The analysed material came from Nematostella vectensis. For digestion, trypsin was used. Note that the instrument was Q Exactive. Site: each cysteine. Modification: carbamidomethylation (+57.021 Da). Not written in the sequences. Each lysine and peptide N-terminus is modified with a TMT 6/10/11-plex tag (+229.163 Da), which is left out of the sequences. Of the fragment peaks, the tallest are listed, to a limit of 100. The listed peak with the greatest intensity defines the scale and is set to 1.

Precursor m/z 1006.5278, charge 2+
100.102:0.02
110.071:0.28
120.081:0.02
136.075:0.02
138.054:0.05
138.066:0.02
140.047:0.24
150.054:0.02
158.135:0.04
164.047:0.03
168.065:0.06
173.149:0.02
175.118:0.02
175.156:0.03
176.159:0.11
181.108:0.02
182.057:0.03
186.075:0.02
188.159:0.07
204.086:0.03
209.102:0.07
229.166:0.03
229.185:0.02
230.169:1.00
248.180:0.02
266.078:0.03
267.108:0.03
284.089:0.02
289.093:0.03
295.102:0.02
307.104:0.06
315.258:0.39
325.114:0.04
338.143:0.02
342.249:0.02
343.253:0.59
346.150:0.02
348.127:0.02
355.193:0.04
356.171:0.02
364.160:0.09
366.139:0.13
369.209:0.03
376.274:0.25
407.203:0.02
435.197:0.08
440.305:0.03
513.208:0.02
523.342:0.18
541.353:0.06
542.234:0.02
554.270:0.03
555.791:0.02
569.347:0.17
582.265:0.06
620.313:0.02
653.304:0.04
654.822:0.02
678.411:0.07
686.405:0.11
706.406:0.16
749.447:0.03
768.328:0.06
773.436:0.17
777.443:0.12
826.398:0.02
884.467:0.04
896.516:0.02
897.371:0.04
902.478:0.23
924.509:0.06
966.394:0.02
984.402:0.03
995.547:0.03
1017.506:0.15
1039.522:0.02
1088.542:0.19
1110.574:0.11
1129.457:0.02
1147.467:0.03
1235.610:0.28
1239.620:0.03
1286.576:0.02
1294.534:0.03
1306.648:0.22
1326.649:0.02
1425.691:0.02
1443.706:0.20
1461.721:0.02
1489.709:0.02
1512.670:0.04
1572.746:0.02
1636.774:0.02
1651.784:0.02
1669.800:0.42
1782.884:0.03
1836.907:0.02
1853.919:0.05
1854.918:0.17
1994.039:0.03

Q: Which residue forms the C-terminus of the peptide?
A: Lysine, K.

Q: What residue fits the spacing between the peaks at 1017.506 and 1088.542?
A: The difference is 71.036, which corresponds to alanine (A), residue mass 71.037.

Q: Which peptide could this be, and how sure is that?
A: LPEHAFADESYFK
Certainty: 99%

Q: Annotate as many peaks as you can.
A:
m/z 110.071: Imm-H
m/z 120.081: Imm-F
m/z 136.075: Imm-Y
m/z 181.108: internal HA-CO
m/z 209.102: internal HA
m/z 230.169: tag ion
m/z 267.108: internal EH
m/z 315.258: a1
m/z 338.143: internal EHA
m/z 343.253: b1
m/z 346.150: internal PEH-H2O
m/z 356.171: internal HAF
m/z 364.160: internal PEH
m/z 376.274: y1
m/z 435.197: internal PEHA
m/z 440.305: b2
m/z 523.342: y2
m/z 541.353: a3
m/z 555.791: b8(2+)
m/z 569.347: b3
m/z 582.265: internal PEHAF
m/z 620.313: b9(2+)
m/z 653.304: internal PEHAFA
m/z 654.822: b10-H2O(2+)
m/z 678.411: a4
m/z 686.405: y3
m/z 706.406: b4
m/z 749.447: a5
m/z 773.436: y4
m/z 777.443: b5
m/z 826.398: y12-H2O(2+)
m/z 884.467: y5-H2O
m/z 896.516: a6
m/z 902.478: y5
m/z 924.509: b6
m/z 995.547: b7
m/z 1017.506: y6
m/z 1088.542: y7
m/z 1110.574: b8
m/z 1235.610: y8
m/z 1239.620: b9
m/z 1306.648: y9
m/z 1326.649: b10
m/z 1425.691: y10-H2O
m/z 1443.706: y10
m/z 1461.721: a11
m/z 1489.709: b11
m/z 1572.746: y11
m/z 1636.774: b12
m/z 1651.784: y12-H2O
m/z 1669.800: y12

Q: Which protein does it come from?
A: Large ribosomal subunit protein eL6 (NEMVEDRAFT_v1g236919, A7S4S4), residues 164 to 176.

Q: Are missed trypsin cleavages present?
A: No missed cleavages.

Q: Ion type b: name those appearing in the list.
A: b1, b2, b3, b4, b5, b6, b7, b8, b9, b10, b11 and b12.